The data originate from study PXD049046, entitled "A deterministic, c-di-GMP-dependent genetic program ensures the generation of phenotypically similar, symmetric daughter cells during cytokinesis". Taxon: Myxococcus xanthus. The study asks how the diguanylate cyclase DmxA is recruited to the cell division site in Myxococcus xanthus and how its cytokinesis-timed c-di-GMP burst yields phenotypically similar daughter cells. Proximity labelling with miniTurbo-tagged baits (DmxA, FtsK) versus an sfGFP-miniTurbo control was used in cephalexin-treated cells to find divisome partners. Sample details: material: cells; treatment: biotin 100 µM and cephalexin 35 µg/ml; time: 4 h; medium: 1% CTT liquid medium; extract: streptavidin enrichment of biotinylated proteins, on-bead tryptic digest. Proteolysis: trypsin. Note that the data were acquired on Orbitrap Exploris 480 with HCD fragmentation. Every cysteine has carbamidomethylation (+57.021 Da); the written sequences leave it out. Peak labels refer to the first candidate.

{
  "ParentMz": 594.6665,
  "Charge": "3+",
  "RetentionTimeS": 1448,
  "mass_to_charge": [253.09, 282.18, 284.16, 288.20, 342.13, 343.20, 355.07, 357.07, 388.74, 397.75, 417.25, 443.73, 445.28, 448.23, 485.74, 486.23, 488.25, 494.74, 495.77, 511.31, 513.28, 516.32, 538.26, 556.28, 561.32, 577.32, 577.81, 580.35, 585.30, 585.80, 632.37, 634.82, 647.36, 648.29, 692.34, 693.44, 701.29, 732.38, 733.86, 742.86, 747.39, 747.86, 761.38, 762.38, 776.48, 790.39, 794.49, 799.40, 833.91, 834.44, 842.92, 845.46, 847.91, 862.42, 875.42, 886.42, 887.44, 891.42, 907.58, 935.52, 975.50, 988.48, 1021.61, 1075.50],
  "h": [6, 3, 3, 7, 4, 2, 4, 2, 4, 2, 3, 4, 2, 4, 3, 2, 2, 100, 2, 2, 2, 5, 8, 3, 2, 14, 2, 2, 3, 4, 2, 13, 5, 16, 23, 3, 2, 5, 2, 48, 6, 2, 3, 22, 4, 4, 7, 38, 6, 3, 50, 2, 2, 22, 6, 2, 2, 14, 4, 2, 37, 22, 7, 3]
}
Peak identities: 388.74 [b7-H2O(2+)] | 397.75 [b7(2+)] | 445.28 [b8-H2O(2+)] | 511.31 [b9(2+)] | 580.35 [b5] | 648.29 [y6] | 693.44 [b6] | 761.38 [y7] | 776.48 [b7-H2O] | 794.49 [b7] | 875.42 [y8] | 907.58 [b8] | 1021.61 [b9]
Match: LVRPNLTINIAESDAR
Conf.: highly likely
Other possibilities: -
Elemental formula: C76H132N24O25; Calculated mass: 1780.9795 Da; Error: -1.1 ppm; Explained intensity: 10%; Neutral mass: 1780.978 Da; Residues the ladder does not order: L1-N5, A11-R16